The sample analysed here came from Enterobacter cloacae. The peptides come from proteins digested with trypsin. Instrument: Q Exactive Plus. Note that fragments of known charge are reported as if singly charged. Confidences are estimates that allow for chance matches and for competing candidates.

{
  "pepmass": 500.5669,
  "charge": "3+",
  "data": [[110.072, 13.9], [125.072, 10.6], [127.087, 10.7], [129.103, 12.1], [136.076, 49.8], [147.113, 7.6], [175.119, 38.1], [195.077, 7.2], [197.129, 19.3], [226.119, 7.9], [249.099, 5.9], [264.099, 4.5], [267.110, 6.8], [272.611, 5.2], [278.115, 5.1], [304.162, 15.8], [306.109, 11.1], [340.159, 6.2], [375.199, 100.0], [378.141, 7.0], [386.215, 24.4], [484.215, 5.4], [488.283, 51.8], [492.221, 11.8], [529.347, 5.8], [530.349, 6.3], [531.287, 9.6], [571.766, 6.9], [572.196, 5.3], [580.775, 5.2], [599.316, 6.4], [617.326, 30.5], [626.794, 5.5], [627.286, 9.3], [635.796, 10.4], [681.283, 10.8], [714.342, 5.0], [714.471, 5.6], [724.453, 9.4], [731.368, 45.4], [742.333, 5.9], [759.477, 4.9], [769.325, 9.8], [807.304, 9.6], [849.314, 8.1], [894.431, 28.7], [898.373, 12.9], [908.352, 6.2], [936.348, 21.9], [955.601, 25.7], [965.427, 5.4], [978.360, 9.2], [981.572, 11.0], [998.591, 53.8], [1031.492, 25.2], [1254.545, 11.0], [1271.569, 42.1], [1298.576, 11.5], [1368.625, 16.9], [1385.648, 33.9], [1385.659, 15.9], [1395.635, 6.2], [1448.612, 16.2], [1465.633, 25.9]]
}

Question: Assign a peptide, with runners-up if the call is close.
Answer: NPQEHYNELAER - near certain, 99%

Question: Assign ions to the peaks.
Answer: y3 (375.199) | y4 (488.283) | immonium Y (136.076) | y6 (731.368) | y10-NH3 (1271.569) | y1 (175.119) | y11 (1385.648) | y5 (617.326) | y7 (894.431) | y8 (1031.492) | y11-NH3 (1368.625) | y2 (304.162) | immonium H (110.072) | internal PQEH (492.221) | y10-H2O++ (635.796) | b6 (769.325) | internal PQ (226.119) | b2-NH3 (195.077) | y9-H2O++ (571.766) | internal EH (267.110) | y5-H2O (599.316) | b3 (340.159) | internal EH-H2O (249.099) | y9++ (580.775) | internal YN (278.115) | y6-NH3 (714.342)

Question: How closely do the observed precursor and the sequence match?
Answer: Theory gives m/z 500.5673; the error is then -0.8 ppm.

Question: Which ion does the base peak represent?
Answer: The annotation at m/z 375.199 is y3, which stands for the last 3 residues (AER), charge 1+.

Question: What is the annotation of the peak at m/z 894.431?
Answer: m/z 894.431, ion y7, the last 7 residues (YNELAER), charge 1+.

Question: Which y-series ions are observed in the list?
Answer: y1, y2, y3, y4, y5, y6, y7, y8, y9 and y11.